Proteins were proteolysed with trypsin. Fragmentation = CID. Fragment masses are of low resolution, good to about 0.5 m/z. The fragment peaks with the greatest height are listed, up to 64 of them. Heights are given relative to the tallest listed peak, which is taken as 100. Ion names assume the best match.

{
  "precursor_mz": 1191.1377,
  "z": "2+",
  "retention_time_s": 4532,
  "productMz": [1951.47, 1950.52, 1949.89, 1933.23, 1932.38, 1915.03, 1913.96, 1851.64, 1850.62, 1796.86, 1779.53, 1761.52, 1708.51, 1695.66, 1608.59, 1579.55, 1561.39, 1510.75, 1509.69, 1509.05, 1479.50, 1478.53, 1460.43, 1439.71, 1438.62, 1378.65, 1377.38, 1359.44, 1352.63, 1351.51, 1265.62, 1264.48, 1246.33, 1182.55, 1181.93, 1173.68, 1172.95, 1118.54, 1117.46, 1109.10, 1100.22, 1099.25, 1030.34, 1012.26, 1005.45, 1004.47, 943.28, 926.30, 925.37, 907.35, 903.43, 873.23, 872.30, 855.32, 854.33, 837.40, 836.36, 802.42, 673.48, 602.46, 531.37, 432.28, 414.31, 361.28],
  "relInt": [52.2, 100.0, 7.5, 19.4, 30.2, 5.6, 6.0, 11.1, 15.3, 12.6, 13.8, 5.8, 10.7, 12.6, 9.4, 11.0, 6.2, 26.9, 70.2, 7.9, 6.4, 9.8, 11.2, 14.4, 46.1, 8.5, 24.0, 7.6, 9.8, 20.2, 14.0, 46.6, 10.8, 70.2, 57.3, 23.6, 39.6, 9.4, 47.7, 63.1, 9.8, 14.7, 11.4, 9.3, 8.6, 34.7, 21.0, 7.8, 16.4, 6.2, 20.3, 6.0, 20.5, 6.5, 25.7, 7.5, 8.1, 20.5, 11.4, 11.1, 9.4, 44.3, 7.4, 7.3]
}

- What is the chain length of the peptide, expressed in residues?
  24 residues.

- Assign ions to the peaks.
  361.28 = y3; 432.28 = y4; 531.37 = y5; 602.46 = y6; 673.48 = y7; 802.42 = y8; 903.43 = y9; 1004.47 = y10; 1351.51 = y13; 1438.62 = y14; 1509.69 = y15; 1608.59 = y16; 1695.66 = y17; 1796.86 = y18; 872.30 = b9; 943.28 = b10; 1030.34 = b11; 1377.38 = b14; 1478.53 = b15; 1579.55 = b16; 1708.51 = b17; 1779.53 = b18; 1850.62 = b19; 1949.89 = b20; 414.31 = y4-H2O; 854.33 = b9-H2O; 925.37 = b10-H2O; 1012.26 = b11-H2O; 1099.25 = b12-H2O; 1246.33 = b13-H2O; 1359.44 = b14-H2O; 1460.43 = b15-H2O; 1561.39 = b16-H2O; 1761.52 = b18-H2O; 1117.46 = y11 or b12; 1264.48 = y12 or b13; 1181.93 = precursor-H2O++; 873.23 = b9 isotope; 1005.45 = y10 isotope; 1100.22 = b12-H2O isotope; 1352.63 = y13 isotope; 1439.71 = y14 isotope; 1479.50 = b15 isotope; 1510.75 = y15 isotope; 1851.64 = b19 isotope

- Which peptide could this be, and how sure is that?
  1) SALQNATSVASSFLTTEAAVATIK | very high